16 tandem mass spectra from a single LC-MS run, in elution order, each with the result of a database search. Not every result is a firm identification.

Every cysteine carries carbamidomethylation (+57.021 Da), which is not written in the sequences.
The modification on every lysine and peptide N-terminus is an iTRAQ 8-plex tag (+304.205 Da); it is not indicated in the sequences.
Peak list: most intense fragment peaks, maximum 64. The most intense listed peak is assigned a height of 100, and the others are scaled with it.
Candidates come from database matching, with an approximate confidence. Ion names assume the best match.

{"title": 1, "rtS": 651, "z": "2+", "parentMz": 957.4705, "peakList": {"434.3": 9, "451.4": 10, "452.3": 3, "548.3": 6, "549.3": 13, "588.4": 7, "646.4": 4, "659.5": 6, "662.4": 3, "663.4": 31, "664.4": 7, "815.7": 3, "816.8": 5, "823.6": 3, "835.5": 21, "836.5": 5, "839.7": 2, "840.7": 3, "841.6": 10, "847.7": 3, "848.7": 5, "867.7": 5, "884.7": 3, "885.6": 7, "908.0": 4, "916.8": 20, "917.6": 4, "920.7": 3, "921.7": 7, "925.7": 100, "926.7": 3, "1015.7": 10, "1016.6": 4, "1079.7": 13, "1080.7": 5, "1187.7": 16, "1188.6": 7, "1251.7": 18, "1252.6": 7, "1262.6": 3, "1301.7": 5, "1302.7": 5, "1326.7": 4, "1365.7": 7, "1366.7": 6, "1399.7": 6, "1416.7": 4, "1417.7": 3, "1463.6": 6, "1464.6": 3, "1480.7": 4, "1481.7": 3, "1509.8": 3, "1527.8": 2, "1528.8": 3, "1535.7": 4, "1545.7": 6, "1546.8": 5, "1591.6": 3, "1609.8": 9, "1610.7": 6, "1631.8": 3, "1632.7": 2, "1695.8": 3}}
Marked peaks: 451.4 = y1; 588.4 = y2; 659.5 = y3; 1079.7 = y7; 1251.7 = y9; 434.3 = b1; 548.3 = b2; 663.4 = b3; 835.5 = b5; 1326.7 = b10; 646.4 = b3-NH3; 452.3 = y1+i; 664.4 = b3+i; 836.5 = b5+i; 1080.7 = y7+i; 1252.6 = y9+i
Peptide matches: {"ENN[Deamidated]GDSSM[Oxidation]VAHK": "highly likely"}

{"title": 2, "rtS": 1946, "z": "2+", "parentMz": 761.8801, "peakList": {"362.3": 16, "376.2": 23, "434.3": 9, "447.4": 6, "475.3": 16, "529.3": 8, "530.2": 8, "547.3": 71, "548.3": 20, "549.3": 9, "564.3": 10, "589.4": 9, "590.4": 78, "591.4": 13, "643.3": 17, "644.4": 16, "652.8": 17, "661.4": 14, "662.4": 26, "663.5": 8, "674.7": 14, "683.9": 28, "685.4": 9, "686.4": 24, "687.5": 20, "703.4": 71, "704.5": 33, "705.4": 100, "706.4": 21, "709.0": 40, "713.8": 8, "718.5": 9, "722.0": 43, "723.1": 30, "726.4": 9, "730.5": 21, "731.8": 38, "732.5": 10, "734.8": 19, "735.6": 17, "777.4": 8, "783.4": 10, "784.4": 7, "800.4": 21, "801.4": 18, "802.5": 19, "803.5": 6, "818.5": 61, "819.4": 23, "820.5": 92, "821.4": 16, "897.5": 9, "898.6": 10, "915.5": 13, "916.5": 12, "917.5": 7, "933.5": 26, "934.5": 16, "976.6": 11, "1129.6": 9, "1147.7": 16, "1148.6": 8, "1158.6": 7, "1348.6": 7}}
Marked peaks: 547.3 = y4; 703.4 = y5; 818.5 = y6; 933.5 = y7; 362.3 = b1; 475.3 = b2; 590.4 = b3; 705.4 = b4; 820.5 = b5; 976.6 = b6; 1348.6 = b9; 376.2 = y2-NH3; 529.3 = y4-H2O; 686.4 = y5-NH3; 800.4 = y6-H2O; 915.5 = y7-H2O; 802.5 = b5-H2O; 447.4 = a2; 548.3 = y4+i; 591.4 = b3+i; 704.5 = y5+i; 706.4 = b4+i; 803.5 = b5-H2O+i; 819.4 = y6+i; 821.4 = b5+i; 934.5 = y7+i
Peptide matches: {"GLDDDRGPW[Dioxidation]R": "highly likely"}

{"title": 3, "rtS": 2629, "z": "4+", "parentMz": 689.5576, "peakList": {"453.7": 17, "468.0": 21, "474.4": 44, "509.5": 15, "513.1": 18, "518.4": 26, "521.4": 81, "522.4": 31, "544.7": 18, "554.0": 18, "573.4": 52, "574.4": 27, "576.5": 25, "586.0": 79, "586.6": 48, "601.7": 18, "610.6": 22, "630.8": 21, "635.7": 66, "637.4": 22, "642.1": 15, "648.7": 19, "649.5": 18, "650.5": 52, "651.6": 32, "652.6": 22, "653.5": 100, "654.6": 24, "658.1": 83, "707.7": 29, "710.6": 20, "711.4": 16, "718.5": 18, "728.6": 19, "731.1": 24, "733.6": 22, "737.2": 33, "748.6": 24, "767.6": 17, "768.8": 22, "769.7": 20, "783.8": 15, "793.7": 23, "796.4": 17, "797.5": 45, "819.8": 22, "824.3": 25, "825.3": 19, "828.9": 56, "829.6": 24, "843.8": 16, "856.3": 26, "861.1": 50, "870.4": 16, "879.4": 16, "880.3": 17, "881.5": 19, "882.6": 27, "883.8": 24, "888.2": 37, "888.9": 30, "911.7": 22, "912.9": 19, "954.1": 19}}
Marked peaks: 474.4 = y4; 573.4 = y5; 710.6 = y6; 767.6 = y7; 882.6 = y8; 861.1 = y15(2+); 911.7 = y16(2+); 521.4 = b2; 650.5 = b3; 797.5 = b4; 468.0 = b5(2+); 518.4 = b6(2+); 554.0 = b7(2+); 610.6 = b8(2+); 522.4 = b2+i
Peptide matches: {"TDEM[Oxidation]HTALMEACM[Dioxidation]DGHVEVAR": "about even", "TDEM[Oxidation]HTALM[Dioxidation]EACMDGHVEVAR": "less likely"}
Localization is not certain.

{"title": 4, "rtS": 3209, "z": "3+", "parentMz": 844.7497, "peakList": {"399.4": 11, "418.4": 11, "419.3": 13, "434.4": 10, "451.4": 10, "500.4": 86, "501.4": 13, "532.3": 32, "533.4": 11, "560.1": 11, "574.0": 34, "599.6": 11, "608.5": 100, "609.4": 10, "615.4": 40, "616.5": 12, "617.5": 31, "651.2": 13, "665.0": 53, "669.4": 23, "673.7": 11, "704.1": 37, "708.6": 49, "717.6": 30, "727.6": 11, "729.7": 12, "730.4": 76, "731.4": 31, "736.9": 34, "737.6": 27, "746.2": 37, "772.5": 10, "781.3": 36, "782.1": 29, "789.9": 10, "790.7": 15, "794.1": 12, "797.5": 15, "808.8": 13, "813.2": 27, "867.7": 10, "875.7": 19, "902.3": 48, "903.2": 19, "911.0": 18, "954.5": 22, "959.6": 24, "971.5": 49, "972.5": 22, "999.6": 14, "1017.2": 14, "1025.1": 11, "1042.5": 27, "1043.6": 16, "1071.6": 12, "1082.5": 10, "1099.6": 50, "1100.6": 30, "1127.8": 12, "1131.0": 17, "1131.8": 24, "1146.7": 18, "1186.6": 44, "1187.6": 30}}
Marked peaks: 500.4 = y4; 615.4 = y5; 730.4 = y6; 971.5 = y8; 1042.5 = y9; 1099.6 = y10; 1186.6 = y11; 419.3 = b1; 532.3 = b2; 669.4 = b3; 797.5 = b4; 399.4 = b4(2+); 999.6 = b6; 1146.7 = b7; 574.0 = b7(2+); 617.5 = b8(2+); 717.6 = b10(2+); 746.2 = b11(2+); 781.3 = b12(2+); 902.3 = b14(2+); 959.6 = b15(2+); 1017.2 = b16(2+); 1131.0 = b18(2+); 1082.5 = y10-NH3; 708.6 = b10-H2O(2+); 736.9 = b11-H2O(2+); 772.5 = b12-H2O(2+); 501.4 = y4+i; 533.4 = b2+i; 616.5 = y5+i; 731.4 = y6+i; 972.5 = y8+i; 1043.6 = y9+i; 1100.6 = y10+i; 1187.6 = y11+i
Peptide matches: {"NLHQSN[Deamidated]FSLSGAQIDDNNPR": "highly likely"}

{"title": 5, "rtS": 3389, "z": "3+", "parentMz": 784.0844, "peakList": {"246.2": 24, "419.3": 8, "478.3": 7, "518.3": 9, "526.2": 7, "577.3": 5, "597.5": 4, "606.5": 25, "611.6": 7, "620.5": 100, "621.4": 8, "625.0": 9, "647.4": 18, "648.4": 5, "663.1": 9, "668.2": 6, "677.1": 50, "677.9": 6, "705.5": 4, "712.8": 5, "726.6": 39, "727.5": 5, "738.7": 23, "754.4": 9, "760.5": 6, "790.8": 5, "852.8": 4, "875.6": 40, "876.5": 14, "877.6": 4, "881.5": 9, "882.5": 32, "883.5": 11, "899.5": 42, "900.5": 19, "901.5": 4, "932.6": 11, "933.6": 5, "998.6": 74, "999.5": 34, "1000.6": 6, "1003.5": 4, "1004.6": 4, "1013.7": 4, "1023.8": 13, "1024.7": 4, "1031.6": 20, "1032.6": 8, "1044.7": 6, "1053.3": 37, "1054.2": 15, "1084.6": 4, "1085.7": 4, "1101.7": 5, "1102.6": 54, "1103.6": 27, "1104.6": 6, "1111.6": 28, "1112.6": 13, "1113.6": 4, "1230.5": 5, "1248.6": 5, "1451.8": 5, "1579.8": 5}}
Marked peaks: 246.2 = y2; 899.5 = y8; 998.6 = y9; 1111.6 = y10; 1248.6 = y11; 625.0 = y11(2+); 738.7 = y14(2+); 419.3 = b1; 518.3 = b2; 647.4 = b3; 760.5 = b4; 875.6 = b5; 932.6 = b6; 1031.6 = b7; 1102.6 = b8; 620.5 = b9(2+); 677.1 = b10(2+); 1451.8 = b11; 726.6 = b11(2+); 1579.8 = b12; 1053.3 = b17(2+); 754.4 = y7-NH3; 881.5 = y8-H2O; 882.5 = y8-NH3; 1013.7 = b7-H2O; 1084.6 = b8-H2O; 648.4 = b3+i; 876.5 = b5+i; 883.5 = y8-NH3+i; 900.5 = y8+i; 933.6 = b6+i; 999.5 = y9+i; 1032.6 = b7+i; 1103.6 = b8+i; 1112.6 = y10+i
Peptide matches: {"NVELN[Deamidated]GVAHLVQPNQADAR": "almost certain"}

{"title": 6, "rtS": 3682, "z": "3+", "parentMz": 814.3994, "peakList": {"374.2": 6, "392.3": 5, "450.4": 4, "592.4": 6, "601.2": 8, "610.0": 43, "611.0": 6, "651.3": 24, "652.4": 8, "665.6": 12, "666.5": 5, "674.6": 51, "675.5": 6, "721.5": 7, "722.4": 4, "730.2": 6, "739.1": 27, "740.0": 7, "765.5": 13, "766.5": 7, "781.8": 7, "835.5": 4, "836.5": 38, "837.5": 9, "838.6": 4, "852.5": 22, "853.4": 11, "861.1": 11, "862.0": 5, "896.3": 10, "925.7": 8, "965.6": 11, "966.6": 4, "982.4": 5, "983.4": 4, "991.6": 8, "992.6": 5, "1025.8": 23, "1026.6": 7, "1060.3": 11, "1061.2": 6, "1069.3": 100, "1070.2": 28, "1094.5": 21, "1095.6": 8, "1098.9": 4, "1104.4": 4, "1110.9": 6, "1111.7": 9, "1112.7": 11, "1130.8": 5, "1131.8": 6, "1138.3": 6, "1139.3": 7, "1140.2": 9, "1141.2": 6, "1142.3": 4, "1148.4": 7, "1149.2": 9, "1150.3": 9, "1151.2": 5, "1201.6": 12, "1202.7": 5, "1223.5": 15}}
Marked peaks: 450.4 = y4; 765.5 = y6; 852.5 = y7; 610.0 = y10(2+); 674.6 = y11(2+); 739.1 = y12(2+); 861.1 = y14(2+); 925.7 = y15(2+); 1025.8 = y17(2+); 392.3 = b1; 592.4 = b3; 721.5 = b4; 836.5 = b5; 965.6 = b6; 1094.5 = b7; 1223.5 = b8; 651.3 = y5-NH3; 991.6 = y8-NH3; 1201.6 = y10-NH3; 665.6 = y11-H2O(2+); 652.4 = y5-NH3+i; 722.4 = b4+i; 766.5 = y6+i; 837.5 = b5+i; 853.4 = y7+i; 966.6 = b6+i; 992.6 = y8-NH3+i; 1095.6 = b7+i; 1202.7 = y10-NH3+i
Peptide matches: {"SSLEDEEEPIRSPW[Dioxidation]FGAR": "highly likely"}

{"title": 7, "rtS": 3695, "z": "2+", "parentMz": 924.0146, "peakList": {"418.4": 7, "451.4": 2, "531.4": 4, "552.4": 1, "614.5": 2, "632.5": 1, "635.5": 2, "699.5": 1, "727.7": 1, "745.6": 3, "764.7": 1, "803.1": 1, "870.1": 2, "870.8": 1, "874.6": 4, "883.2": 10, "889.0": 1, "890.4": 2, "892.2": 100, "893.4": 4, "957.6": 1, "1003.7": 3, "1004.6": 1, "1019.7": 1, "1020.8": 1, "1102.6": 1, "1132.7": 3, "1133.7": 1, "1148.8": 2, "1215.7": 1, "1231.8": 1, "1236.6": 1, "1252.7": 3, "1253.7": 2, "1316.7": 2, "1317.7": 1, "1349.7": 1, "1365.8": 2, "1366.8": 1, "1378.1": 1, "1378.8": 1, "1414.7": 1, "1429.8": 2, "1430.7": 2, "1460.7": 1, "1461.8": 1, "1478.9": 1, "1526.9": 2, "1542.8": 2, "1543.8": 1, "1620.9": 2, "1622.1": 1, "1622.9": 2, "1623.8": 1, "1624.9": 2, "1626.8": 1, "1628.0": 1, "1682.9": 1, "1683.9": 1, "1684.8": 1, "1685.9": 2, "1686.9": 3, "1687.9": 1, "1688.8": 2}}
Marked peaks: 451.4 = y1; 1316.7 = y8; 418.4 = b1; 531.4 = b2; 745.6 = b4; 874.6 = b5; 1003.7 = b6; 1132.7 = b7; 1004.6 = b6+i; 1133.7 = b7+i; 1317.7 = y8+i
Peptide matches: {"LITLEEEM[Dioxidation]TK": "about even"}

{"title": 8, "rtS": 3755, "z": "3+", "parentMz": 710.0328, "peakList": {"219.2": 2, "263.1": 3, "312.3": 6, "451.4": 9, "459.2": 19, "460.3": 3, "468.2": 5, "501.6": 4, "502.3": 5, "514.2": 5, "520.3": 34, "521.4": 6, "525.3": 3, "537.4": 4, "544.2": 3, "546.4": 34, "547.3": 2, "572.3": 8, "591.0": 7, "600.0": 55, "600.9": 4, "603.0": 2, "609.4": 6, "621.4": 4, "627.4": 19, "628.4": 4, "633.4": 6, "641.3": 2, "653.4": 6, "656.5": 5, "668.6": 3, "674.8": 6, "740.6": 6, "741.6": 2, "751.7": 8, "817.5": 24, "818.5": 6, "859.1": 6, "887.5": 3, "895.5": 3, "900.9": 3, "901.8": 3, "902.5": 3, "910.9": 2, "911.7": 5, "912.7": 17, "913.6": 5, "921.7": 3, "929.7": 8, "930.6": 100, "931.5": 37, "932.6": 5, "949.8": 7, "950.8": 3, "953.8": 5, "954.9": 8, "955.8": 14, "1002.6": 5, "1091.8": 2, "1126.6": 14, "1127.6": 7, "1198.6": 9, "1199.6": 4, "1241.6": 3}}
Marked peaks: 451.4 = y1; 887.5 = y4; 1002.6 = y5; 1198.6 = y7; 600.0 = y7(2+); 656.5 = y8(2+); 525.3 = b2; 817.5 = b4; 930.6 = b5; 1126.6 = b7; 1241.6 = b8; 621.4 = b8(2+); 902.5 = a5; 818.5 = b4+i; 931.5 = b5+i; 1127.6 = b7+i; 1199.6 = y7+i
Peptide matches: {"YGYEIPVDM[Dioxidation]LCK": "highly likely"}

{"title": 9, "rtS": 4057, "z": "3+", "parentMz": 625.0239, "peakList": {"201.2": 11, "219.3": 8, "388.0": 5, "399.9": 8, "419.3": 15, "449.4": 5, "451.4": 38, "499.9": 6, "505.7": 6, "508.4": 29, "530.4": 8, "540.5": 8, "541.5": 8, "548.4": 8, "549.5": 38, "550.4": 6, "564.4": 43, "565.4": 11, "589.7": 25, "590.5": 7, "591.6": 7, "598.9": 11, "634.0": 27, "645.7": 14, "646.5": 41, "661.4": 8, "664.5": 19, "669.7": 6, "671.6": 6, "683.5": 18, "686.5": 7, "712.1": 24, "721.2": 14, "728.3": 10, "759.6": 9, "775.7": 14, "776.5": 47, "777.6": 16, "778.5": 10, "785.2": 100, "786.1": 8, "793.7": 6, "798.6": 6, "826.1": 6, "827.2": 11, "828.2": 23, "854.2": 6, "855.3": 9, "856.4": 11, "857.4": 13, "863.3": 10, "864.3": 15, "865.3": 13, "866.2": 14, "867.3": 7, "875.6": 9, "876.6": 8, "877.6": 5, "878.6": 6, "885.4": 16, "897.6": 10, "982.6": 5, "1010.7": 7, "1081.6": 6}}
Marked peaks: none
Peptide matches: unassigned

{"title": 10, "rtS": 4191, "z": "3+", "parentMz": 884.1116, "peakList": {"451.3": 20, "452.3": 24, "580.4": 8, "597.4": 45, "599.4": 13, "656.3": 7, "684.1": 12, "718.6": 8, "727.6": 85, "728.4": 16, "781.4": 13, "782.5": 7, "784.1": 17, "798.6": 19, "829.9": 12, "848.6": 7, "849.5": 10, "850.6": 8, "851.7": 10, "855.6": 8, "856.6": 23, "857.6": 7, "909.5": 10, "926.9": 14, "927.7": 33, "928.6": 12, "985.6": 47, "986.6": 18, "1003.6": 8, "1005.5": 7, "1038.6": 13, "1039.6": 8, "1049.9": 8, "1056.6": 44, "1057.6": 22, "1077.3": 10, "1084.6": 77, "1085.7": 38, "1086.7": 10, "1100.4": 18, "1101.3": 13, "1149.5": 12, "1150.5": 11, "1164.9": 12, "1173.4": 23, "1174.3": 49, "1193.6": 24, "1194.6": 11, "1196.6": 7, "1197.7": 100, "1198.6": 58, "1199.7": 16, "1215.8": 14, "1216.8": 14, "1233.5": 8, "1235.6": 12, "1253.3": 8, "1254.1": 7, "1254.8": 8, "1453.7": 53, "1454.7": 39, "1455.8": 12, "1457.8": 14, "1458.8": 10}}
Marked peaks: 451.3 = y1; 580.4 = y2; 798.6 = y3; 927.7 = y4; 1056.6 = y5; 1193.6 = y6; 597.4 = y6(2+); 1453.7 = y8; 784.1 = y9(2+); 452.3 = b1; 856.6 = b4; 985.6 = b5; 1084.6 = b6; 1197.7 = b7; 1457.8 = b9; 926.9 = b12(2+); 781.4 = y3-NH3; 909.5 = y4-H2O; 1038.6 = y5-H2O; 718.6 = y8-H2O(2+); 599.4 = b2 or b7(2+); 727.6 = b3 or y8(2+); 1100.4 = y14(2+) or b14(2+); 782.5 = y3-NH3+i; 857.6 = b4+i; 928.6 = y4+i; 986.6 = b5+i; 1039.6 = y5-H2O+i; 1057.6 = y5+i; 1085.7 = b6+i; 1194.6 = y6+i; 1198.6 = b7+i; 1454.7 = y8+i; 1458.8 = b9+i
Peptide matches: {"FFQEEVIPYHEEW[Dioxidation]EK": "highly likely"}

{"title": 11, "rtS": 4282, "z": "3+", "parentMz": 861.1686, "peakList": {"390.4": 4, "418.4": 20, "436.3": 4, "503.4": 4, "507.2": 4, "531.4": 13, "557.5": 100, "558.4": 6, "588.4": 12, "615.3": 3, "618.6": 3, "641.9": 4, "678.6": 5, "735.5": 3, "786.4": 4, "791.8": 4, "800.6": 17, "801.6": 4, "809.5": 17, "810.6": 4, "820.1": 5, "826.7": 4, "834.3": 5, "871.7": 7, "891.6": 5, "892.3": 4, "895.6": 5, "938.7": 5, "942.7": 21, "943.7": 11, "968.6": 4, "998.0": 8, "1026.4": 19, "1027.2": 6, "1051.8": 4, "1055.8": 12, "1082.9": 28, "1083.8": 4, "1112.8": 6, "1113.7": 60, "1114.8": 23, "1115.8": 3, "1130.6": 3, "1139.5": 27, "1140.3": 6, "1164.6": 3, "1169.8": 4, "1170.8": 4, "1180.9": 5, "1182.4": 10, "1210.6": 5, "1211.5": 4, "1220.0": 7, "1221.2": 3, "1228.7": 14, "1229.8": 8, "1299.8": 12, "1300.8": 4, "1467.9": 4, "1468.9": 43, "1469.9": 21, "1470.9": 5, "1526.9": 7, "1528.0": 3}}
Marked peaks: 678.6 = y3; 1113.7 = y8; 557.5 = y8(2+); 1228.7 = y9; 1299.8 = y10; 1526.9 = y12; 891.6 = y15(2+); 1026.4 = y18(2+); 1082.9 = y19(2+); 418.4 = b1; 531.4 = b2; 588.4 = b3; 800.6 = b5; 871.7 = b6; 942.7 = b7; 1055.8 = b8; 1169.8 = b9; 1468.9 = b12; 390.4 = a1; 801.6 = b5+i; 943.7 = b7+i; 1114.8 = y8+i; 1229.8 = y9+i; 1300.8 = y10+i; 1469.9 = b12+i; 1528.0 = y12+i
Peptide matches: {"LLGPDAAINLADPD[Dehydrated]GALAKR": "highly likely"}

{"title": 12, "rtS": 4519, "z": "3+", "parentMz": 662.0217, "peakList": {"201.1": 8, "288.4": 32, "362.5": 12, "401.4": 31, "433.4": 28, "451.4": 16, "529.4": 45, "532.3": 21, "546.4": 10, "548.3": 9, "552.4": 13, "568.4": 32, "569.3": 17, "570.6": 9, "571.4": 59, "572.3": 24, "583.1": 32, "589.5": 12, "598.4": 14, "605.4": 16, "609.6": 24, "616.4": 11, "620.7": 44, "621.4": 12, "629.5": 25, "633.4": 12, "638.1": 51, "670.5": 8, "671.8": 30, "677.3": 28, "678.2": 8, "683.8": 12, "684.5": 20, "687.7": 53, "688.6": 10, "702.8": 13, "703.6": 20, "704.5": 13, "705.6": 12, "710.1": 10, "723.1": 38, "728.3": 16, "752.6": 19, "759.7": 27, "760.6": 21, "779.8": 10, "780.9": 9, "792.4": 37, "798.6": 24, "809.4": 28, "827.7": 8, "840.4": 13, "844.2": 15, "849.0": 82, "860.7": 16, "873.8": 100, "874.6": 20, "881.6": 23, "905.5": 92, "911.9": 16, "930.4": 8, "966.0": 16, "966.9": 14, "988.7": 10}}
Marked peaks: 288.4 = y2; 401.4 = y3; 529.4 = y4; 860.7 = y6; 988.7 = y7; 552.4 = y8(2+); 433.4 = b1; 532.3 = b2; 589.5 = b3; 752.6 = b4; 881.6 = b5; 671.8 = b8(2+); 792.4 = b10(2+); 849.0 = b11(2+); 905.5 = b12(2+); 571.4 = b3-H2O; 572.3 = b3-H2O+i
Peptide matches: {"QVGYEDQW[Dioxidation]LQLLR": "highly likely"}

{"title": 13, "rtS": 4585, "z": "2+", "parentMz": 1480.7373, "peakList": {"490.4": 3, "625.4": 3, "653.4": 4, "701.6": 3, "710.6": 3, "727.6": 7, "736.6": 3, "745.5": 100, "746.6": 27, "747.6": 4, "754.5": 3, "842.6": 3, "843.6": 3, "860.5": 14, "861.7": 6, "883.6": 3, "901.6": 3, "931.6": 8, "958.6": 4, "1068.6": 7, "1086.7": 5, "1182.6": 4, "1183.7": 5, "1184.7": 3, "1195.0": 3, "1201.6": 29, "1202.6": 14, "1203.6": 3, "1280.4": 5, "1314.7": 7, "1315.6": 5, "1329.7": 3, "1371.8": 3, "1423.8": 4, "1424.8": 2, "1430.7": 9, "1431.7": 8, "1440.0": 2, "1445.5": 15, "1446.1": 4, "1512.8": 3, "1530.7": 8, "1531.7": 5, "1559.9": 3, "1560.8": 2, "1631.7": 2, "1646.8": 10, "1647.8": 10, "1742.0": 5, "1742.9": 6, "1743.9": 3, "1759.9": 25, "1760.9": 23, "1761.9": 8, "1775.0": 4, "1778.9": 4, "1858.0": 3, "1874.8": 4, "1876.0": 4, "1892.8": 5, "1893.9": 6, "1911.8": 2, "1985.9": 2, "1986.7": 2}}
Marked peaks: 745.5 = y7; 860.5 = y8; 931.6 = y9; 1182.6 = y11; 1329.7 = y12; 1430.7 = y13; 1559.9 = y14; 1646.8 = y15; 1759.9 = y16; 490.4 = b3; 653.4 = b4; 754.5 = b5; 901.6 = b6; 958.6 = b7; 1086.7 = b8; 1201.6 = b9; 1314.7 = b10; 1530.7 = b12; 1631.7 = b13; 1778.9 = b14; 1892.8 = b15; 727.6 = y7-H2O; 1742.0 = y16-H2O; 1742.9 = y16-NH3; 1985.9 = y18-NH3; 736.6 = b5-H2O; 883.6 = b6-H2O; 1183.7 = b9-H2O; 1512.8 = b12-H2O; 625.4 = a4; 746.6 = y7+i; 861.7 = y8+i; 1202.6 = b9+i; 1315.6 = b10+i; 1431.7 = y13+i; 1531.7 = b12+i; 1560.8 = y14+i; 1647.8 = y15+i; 1743.9 = y16-NH3+i; 1760.9 = y16+i; 1893.9 = b15+i
Peptide matches: {"GAGYTFGQDISETFNHAN[Deamidated]GLTLVSR": "highly likely"}

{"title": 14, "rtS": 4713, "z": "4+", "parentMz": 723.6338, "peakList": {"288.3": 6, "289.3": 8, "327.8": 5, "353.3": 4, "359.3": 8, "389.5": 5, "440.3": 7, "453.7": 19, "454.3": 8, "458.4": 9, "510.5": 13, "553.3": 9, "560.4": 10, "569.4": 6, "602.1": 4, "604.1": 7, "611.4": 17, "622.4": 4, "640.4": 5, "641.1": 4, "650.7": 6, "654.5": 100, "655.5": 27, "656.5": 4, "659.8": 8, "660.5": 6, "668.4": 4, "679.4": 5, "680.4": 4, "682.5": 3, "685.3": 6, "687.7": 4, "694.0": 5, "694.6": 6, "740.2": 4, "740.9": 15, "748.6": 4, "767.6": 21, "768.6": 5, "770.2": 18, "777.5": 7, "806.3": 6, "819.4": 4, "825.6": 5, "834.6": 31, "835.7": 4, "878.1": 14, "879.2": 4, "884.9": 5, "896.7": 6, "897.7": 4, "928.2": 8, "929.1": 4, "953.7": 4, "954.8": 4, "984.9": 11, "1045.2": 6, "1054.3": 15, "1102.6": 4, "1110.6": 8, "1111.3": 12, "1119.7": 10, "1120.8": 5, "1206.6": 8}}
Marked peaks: 288.3 = y2; 359.3 = y3; 458.4 = y4; 654.5 = y6; 327.8 = y6(2+); 767.6 = y7; 896.7 = y8; 953.7 = y9; 569.4 = y11(2+); 553.3 = b2; 640.4 = b3; 777.5 = b4; 453.7 = b5(2+); 510.5 = b6(2+); 611.4 = b8(2+); 770.2 = b11(2+); 834.6 = b12(2+); 878.1 = b13(2+); 622.4 = b3-H2O; 1054.3 = b17-H2O(2+); 928.2 = y18-H2O(2+) or b14(2+); 1119.7 = b18(2+) or y11-H2O; 655.5 = y6+i; 768.6 = y7+i; 897.7 = y8+i
Peptide matches: {"TFSHELSDFGLESTT[Dehydrated]GEIPVVAIR": "about even", "TFSHELSDFGLEST[Dehydrated]TGEIPVVAIR": "less likely"}
Localization is not certain.

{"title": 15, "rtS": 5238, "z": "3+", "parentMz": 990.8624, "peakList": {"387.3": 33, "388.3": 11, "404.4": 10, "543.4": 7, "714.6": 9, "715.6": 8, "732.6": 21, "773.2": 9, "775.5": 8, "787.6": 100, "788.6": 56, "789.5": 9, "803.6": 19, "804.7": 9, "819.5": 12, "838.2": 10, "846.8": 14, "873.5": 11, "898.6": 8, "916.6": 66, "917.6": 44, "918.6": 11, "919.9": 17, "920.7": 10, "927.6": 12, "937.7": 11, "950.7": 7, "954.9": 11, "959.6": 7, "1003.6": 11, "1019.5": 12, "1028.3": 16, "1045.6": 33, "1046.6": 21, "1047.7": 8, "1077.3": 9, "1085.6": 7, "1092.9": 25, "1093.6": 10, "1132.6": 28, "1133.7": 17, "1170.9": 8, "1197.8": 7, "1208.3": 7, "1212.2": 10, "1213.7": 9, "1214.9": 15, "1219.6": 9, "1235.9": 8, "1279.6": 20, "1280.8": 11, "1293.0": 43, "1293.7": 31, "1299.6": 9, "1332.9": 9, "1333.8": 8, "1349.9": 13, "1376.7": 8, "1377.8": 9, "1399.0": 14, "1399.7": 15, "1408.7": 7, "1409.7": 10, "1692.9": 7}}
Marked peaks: 387.3 = y3; 543.4 = y5; 787.6 = y7; 1045.6 = y9; 1132.6 = y10; 1279.6 = y11; 1408.7 = y12; 404.4 = b1; 732.6 = b4; 803.6 = b5; 1003.6 = b7; 1213.7 = b9; 1376.7 = b10; 846.8 = b13(2+); 919.9 = b14(2+); 1092.9 = b17(2+); 1214.9 = b19(2+); 1293.0 = b21(2+); 1399.0 = b23(2+); 775.5 = a5; 898.6 = b6-H2O or y8-H2O; 916.6 = y8 or b6; 1028.3 = y18(2+) or b16(2+); 388.3 = y3+i; 788.6 = y7+i; 804.7 = b5+i; 1046.6 = y9+i; 1133.7 = y10+i; 1280.8 = y11+i
Peptide matches: {"VLSQAP[Oxidation]SPLYSVEFSEEPFGVIVR": "about even", "VLSQAPSP[Oxidation]LYSVEFSEEPFGVIVR": "less likely"}
Localization is not certain.

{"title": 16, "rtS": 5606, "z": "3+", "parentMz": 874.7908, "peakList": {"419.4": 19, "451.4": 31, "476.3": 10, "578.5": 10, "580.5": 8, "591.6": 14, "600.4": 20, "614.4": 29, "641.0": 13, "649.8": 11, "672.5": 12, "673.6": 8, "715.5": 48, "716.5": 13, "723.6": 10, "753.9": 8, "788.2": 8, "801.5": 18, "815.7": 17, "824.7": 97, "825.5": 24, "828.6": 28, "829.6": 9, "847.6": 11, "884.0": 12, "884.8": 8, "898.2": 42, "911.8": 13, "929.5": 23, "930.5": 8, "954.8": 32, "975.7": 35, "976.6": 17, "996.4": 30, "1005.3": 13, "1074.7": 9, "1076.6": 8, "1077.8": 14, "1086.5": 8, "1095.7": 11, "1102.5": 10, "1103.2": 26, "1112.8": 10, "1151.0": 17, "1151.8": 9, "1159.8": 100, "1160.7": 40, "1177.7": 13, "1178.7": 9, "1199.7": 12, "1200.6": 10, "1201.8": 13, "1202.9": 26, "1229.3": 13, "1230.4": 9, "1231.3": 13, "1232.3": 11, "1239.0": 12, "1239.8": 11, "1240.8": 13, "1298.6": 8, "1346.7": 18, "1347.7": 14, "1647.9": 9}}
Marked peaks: 451.4 = y1; 614.4 = y2; 715.5 = y3; 828.6 = y4; 975.7 = y5; 1199.7 = y7; 600.4 = y7(2+); 1346.7 = y8; 723.6 = y9(2+); 847.6 = y11(2+); 911.8 = y13(2+); 1102.5 = y17(2+); 419.4 = b1; 476.3 = b2; 672.5 = b4; 801.5 = b5; 929.5 = b7; 1076.6 = b8; 1177.7 = b9; 1647.9 = b13; 824.7 = b13(2+); 898.2 = b14(2+); 954.8 = b15(2+); 1005.3 = b16(2+); 1086.5 = b17(2+); 580.5 = b9-H2O(2+); 815.7 = b13-H2O(2+); 996.4 = b16-H2O(2+); 1077.8 = b17-H2O(2+); 716.5 = y3+i; 829.6 = y4+i; 930.5 = b7+i; 976.6 = y5+i; 1178.7 = b9+i; 1200.6 = y7+i; 1347.7 = y8+i
Peptide matches: {"NGPVEGAFTVFSDFLTYK plus a sodium ion in place of a proton (+21.982 Da), site not determined": "highly likely"}

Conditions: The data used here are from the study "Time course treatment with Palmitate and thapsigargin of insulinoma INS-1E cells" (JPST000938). The sample comes from Rattus rattus. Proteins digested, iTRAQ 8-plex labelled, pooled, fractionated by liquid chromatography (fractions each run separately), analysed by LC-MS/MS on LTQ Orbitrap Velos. Experimental condition: material: INS-1E insulinoma cells; strain: INS-1E. The digest was prepared with trypsin. Measured on LTQ Orbitrap Velos (CID). The fragment scans are low resolution (about ±0.5 m/z).